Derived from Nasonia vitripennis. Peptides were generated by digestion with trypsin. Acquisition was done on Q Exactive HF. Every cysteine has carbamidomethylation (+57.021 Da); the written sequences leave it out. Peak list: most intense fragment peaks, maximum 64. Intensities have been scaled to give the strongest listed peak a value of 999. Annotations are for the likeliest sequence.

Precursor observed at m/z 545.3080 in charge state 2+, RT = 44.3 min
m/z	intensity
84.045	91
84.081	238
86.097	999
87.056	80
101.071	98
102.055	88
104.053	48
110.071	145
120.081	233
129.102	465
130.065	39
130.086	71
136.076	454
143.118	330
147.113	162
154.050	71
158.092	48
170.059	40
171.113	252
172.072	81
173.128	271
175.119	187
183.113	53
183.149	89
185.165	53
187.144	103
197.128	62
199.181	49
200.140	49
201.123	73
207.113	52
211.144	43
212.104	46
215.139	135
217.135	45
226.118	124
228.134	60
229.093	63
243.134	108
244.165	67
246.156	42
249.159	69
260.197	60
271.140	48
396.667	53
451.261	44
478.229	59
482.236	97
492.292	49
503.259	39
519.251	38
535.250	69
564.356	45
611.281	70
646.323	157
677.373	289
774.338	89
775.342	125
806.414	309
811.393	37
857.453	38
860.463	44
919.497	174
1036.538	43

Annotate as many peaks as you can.
175.119 y1 +R
246.156 y2 +A
492.292 y4 +FV
677.373 y6 +GQ
806.414 y7 +E
919.497 y8 +I
171.113 b2 +AV
158.092 y1-NH3
143.118 a2
84.045 Imm-E-H2O
86.097 Imm-L/I
101.071 Imm-Q
102.055 Imm-E
120.081 Imm-F

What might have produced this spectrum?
{"AVIEGQFVAR": 0.99}
Likely co-fragmented peptide: KADYPAPIYESYGR, 3+, precursor 543.93. Ions: b2 200.140, b4 478.229, y4 482.236, y5 611.281, b6 646.323, y6 774.338